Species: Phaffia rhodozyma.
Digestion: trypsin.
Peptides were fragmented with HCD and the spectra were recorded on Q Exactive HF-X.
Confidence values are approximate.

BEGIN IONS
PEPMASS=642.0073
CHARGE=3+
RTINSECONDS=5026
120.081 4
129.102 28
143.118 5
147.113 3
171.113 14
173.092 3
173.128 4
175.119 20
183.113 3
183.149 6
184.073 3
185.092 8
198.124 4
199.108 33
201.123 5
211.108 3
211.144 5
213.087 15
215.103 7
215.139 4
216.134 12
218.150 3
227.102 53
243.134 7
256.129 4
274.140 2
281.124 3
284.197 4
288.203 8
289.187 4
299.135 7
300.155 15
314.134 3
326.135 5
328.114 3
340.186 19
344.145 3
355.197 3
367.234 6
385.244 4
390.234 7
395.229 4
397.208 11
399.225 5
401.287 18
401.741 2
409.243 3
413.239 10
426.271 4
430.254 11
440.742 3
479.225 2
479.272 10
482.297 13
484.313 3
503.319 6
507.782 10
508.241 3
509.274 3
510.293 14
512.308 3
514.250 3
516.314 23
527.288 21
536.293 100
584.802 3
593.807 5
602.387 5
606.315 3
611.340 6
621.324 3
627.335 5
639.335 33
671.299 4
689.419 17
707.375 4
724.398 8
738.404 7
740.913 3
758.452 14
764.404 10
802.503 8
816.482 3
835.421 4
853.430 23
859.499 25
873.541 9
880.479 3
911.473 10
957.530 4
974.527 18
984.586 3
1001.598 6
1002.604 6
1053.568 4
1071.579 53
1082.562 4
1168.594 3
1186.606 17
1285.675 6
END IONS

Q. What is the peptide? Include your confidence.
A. PELGLEVDPDTK(+114.04)DLLR
Reliability: 99%
Alternative assignments: none

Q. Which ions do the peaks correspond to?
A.
- 143.118: internal LG-CO
- 171.113: internal LG
- 175.119: y1
- 185.092: internal DP-CO
- 199.108: a2
- 213.087: internal DP
- 215.103: internal VD
- 215.139: internal EL-CO
- 227.102: b2
- 243.134: internal EL
- 284.197: internal LGL
- 288.203: y2
- 300.155: internal ELG
- 314.134: internal PDT
- 326.135: internal EVD-H2O
- 328.114: internal DPD
- 340.186: b3
- 344.145: internal EVD
- 397.208: b4
- 399.225: internal GLEV
- 401.287: y3
- 413.239: internal ELGL
- 430.254: y6++
- 482.297: a5
- 510.293: b5
- 516.314: y4
- 527.288: y8-H2O++
- 536.293: y8++
- 584.802: y9-H2O++
- 593.807: y9++
- 611.340: a6
- 621.324: b6-H2O
- 639.335: b6
- 671.299: internal PDTK(+114.04)D
- 738.404: b7
- 758.452: y5
- 764.404: y12++
- 835.421: b8-H2O
- 853.430: b8
- 859.499: y6
- 974.527: y7
- 1053.568: y8-H2O
- 1071.579: y8
- 1168.594: y9-H2O
- 1186.606: y9
- 1285.675: y10